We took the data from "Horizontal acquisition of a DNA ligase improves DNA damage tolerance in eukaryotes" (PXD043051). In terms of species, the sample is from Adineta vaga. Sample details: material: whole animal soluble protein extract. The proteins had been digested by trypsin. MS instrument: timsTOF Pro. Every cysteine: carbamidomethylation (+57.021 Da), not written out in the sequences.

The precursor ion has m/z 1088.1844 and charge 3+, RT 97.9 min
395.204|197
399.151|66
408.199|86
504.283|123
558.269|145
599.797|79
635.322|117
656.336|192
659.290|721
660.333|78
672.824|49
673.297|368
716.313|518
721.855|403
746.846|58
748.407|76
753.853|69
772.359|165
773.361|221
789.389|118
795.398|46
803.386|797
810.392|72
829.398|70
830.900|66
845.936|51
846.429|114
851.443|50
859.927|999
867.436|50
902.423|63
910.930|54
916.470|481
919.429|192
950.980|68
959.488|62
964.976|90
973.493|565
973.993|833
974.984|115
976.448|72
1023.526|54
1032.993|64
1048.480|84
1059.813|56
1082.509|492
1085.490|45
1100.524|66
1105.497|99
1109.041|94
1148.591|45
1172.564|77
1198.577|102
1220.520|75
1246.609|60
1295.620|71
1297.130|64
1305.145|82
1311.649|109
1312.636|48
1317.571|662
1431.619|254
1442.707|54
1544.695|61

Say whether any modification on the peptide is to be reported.
The answer is yes: deamidation on N19.

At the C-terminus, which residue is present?
R = arginine.

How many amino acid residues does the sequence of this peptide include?
28 amino acid residues.

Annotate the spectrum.
mz,ion
395.20,y3 +YGR
558.27,y4 +Y
673.30,y5 +D
772.36,y6 +V
919.43,y7 +F
1048.48,y8 +E
1105.50,y9 +G
1220.52,y10 +N[Deamidated]
1317.57,y11 +P
659.29,y11^2+
1431.62,y12 +N
716.31,y12^2+
1544.70,y13 +I
829.40,y14^2+ +L
910.93,y15^2+ +Y
976.45,y16^2+ +M
1032.99,y17^2+ +I
1085.49,b10
1198.58,b11 +I
599.80,b11^2+
1311.65,b12 +I
656.34,b12^2+
1442.71,b13 +M
721.86,b13^2+
803.39,b14^2+ +Y
859.93,b15^2+ +L
916.47,b16^2+ +I
973.49,b17^2+ +N
1172.56,b21^2+
1295.62,b23^2+ +FV
902.42,y15-17^2+
964.98,b17-17^2+
1082.51,p-17^3+
399.15,PN[Deamidated]GE internal
504.28,YLIN internal
973.99,b17^2+ iso1

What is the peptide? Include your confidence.
VGDDYIVDHAIIMYLINPN[Deamidated]GEFVDYYGR [98%]

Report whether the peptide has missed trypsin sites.
No, none.

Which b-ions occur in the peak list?
b10, b11, b12, b13, b14, b15, b16, b17, b21 and b23.